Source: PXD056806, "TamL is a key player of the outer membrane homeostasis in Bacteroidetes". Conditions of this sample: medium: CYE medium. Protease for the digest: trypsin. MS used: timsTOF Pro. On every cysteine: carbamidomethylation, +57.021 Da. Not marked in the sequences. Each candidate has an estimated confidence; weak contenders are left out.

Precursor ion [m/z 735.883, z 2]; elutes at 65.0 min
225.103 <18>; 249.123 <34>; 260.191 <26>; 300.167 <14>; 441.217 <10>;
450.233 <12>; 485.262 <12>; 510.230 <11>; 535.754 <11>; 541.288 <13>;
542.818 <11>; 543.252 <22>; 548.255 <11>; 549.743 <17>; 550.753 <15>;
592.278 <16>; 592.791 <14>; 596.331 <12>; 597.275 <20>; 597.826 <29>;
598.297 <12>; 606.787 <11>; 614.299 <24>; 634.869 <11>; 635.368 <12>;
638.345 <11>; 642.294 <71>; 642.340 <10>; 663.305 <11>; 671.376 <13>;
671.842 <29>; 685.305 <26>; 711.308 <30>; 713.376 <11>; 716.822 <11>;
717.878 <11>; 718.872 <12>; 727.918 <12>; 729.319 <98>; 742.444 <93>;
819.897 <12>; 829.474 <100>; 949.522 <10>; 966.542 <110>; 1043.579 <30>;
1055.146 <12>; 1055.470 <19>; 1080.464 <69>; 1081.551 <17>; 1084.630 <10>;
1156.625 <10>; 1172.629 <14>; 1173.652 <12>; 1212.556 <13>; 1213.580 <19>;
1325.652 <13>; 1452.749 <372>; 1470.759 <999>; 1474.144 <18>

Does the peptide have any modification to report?
None.

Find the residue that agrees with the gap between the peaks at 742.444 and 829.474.
It works out to 87.030, which fits serine (S) (residue mass 87.032).

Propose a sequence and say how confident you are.
1) EFLDHSPGNTLIK | 0.99

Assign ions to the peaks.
{"y7": 742.444, "y8": 829.474, "y9": 966.542, "y10": 1081.551, "y10++": 541.288, "y11++": 597.826, "b5": 642.294, "b6": 729.319, "b10++": 549.743, "y9-NH3": 949.522, "b6-H2O": 711.308, "b10-H2O": 1080.464, "b11-H2O++": 597.275, "a2": 249.123, "parent": 1470.759}

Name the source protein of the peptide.
Kdo domain containing protein (SAMN05444388_105263, A0A1M5P7I4), residues 152 to 164 (not unique: other genes encoding it, 1).

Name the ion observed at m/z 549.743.
m/z 549.743: b10++, the first 10 residues (EFLDHSPGNT), charge 2+.